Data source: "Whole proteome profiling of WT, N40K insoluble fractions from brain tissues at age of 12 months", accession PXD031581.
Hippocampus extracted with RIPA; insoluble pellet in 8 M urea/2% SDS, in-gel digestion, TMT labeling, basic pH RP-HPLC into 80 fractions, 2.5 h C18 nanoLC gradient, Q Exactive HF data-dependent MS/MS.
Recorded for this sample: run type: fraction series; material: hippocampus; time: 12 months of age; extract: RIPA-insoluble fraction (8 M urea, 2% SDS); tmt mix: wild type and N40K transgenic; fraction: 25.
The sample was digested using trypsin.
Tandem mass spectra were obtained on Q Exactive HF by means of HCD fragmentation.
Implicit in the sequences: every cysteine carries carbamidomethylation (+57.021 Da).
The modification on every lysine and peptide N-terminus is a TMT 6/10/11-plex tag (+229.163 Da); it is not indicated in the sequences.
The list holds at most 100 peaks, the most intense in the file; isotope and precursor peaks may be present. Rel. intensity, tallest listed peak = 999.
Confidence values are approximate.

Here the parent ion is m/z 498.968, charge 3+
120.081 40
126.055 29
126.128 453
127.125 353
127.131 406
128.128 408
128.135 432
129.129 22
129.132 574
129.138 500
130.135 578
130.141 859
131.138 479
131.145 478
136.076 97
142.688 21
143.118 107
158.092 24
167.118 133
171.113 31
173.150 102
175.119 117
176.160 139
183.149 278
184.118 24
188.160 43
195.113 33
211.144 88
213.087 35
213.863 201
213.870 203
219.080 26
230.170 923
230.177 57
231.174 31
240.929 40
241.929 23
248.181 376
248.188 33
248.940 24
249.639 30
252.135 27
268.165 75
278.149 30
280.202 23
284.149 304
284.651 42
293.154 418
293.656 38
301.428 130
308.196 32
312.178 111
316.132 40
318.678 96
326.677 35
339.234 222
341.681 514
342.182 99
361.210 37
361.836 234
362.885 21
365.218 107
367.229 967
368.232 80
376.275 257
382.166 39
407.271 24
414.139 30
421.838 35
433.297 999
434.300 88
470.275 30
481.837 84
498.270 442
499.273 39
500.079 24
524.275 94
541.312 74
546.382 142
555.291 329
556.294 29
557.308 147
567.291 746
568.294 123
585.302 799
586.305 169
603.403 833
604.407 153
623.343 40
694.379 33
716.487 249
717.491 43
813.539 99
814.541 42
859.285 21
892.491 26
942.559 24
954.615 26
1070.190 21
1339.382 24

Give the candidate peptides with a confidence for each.
HMSPPLGLGK
P(correct): 0.99

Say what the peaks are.
433.30 y2; 367.23 b1; 230.17 tag ion; 130.14 reporter; 603.40 y4; 585.30 b3; 567.29 b3-18; 130.14 reporter; 129.13 reporter; 341.68 b4^2+; 129.14 reporter; 131.14 reporter; 131.15 reporter; 126.13 reporter; 128.14 reporter; 293.15 b3^2+; 128.13 reporter; 127.13 reporter; 127.13 reporter; 284.15 b3-18^2+; 183.15 int. PL-28; 376.28 y1; 716.49 y5; 339.23 a1; 586.31 b3 13C; 604.41 y4 13C; 557.31 a3; 546.38 y3; 167.12 int. PP-28; 568.29 b3-18 13C; 365.22 int. PPLG; 143.12 int. LG-28; 342.18 b4^2+ 13C; 813.54 y6; 211.14 int. PL; 434.30 y2 13C; 368.23 b1 13C; 268.17 int. PLG; 717.49 y5 13C; 284.65 b3-18^2+ 13C; 814.54 y6 13C; 316.13 int. MSP; 293.66 b3^2+ 13C; 195.11 int. PP; 308.20 int. PPL; 171.11 int. LG; 231.17 tag ion 13C; 470.28 a2; 249.64 b2^2+; 219.08 int. MS; 892.49 b6; 407.27 y6^2+; 184.12 b1^2+; 129.13 reporter

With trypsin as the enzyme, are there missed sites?
None were missed.